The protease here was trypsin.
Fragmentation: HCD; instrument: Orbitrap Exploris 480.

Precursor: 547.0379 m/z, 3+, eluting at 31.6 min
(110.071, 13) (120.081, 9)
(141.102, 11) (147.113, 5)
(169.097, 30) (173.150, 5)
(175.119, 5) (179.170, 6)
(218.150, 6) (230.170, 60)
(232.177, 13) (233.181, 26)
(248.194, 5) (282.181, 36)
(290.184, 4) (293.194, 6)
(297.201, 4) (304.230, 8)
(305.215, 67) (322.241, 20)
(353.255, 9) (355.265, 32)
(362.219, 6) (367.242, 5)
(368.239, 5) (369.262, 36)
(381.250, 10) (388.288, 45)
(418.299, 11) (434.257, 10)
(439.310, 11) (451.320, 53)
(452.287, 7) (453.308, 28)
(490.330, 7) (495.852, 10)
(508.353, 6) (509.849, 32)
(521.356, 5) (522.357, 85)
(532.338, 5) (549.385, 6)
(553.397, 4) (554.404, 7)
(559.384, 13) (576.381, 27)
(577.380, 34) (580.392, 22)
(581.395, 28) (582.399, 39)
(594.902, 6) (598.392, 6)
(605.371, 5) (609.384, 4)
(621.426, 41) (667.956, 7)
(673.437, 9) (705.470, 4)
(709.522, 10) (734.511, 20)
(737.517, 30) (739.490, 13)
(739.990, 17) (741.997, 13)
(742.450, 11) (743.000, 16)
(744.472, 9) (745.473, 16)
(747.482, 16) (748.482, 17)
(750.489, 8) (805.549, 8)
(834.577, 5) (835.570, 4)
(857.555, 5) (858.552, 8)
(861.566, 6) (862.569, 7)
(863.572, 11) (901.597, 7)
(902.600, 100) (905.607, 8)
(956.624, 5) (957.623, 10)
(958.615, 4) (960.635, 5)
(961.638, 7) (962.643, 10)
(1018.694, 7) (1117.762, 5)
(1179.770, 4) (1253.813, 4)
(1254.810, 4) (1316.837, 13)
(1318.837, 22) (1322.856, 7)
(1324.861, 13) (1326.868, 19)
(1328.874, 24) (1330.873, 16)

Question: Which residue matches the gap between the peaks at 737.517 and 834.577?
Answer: Gap of 97.060 observed, consistent with residue mass 97.053 for proline (P).

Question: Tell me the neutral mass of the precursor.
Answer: Mass (neutral) 1638.092 Da, computed as (m/z − 1.00728) × 3.

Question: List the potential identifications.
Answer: [TMTpro]-K[TMTpro]PALVAK[TMTpro]
Est. probability: 99%

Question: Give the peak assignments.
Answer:
y6+ 902.600
y2+ 522.357
whole tag 305.215
y1+ 451.320
y3+ 621.426
b1++ 369.262
int. PAL 282.181
b4++ 509.849
b1+ 737.517
b3++ 453.308
y4+ 734.511
b5++ 559.384
int. PALV 381.250
a1+ 709.522
y5+ 805.549
b3+ 905.607
int. PALVA 452.287
b4+ 1018.694
b6++ 594.902
b2+ 834.577
b5+ 1117.762

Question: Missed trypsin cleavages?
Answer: No, none.

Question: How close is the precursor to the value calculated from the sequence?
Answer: By calculation the m/z is 547.0411, which means an error of -5.8 ppm.